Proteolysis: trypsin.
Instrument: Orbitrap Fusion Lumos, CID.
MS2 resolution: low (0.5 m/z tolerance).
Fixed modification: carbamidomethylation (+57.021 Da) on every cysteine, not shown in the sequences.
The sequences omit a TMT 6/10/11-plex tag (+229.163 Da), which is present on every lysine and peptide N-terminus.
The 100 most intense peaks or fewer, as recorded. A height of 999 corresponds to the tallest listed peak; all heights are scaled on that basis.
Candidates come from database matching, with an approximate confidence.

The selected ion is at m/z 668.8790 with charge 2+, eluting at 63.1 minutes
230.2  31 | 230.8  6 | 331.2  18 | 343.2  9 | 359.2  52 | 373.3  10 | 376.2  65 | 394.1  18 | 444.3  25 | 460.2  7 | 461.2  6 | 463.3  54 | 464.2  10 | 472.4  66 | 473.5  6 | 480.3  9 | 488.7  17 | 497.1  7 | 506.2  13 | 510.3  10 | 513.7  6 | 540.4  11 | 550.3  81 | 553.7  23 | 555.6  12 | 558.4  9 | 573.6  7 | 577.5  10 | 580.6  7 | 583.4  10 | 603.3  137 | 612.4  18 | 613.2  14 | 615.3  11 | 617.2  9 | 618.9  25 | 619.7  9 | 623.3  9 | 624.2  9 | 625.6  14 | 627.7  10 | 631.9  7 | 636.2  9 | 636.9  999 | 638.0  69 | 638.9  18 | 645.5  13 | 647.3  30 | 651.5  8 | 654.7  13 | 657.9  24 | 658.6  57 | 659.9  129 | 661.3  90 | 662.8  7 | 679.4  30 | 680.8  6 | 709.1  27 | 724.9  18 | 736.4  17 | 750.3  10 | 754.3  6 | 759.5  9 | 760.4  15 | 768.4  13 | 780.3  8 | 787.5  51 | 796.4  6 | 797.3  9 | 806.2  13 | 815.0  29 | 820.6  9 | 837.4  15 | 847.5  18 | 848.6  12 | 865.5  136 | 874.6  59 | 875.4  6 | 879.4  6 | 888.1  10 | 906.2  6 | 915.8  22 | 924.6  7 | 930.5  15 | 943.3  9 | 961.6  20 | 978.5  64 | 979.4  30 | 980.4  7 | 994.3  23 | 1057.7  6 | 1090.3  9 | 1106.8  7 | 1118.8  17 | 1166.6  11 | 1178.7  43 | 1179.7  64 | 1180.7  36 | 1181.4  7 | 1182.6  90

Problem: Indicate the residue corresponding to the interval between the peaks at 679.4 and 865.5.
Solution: Difference 186.1, in line with tryptophan (W) (residue mass 186.1).

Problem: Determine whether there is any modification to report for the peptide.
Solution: No reportable modification.

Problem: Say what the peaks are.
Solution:
| m/z | ion |
|---|---|
| 376.2 | y1 |
| 463.3 | y2 |
| 550.3 | y3 |
| 679.4 | y4 |
| 865.5 | y5 |
| 978.5 | y6 |
| 472.4 | b2 |
| 658.6 | b3 |
| 787.5 | b4 |
| 874.6 | b5 |
| 661.3 | y4-H2O |
| 444.3 | a2 |
| 659.9 | p-H2O²⁺ |
| 464.2 | y2 iso1 |
| 473.5 | b2 iso1 |
| 875.4 | b5 iso1 |
| 979.4 | y6 iso1 |

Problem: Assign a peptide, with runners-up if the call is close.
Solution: ELWESSK
ID confidence: near certain

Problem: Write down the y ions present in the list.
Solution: y1, y2, y3, y4, y5 and y6.

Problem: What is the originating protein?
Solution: Mitochondrial translation release factor in rescue (MTRFR, Q9H3J6), residues 157 to 163.

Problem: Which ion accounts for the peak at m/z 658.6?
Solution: At m/z 658.6: b3, corresponding to the first 3 residues (ELW), charge 1+.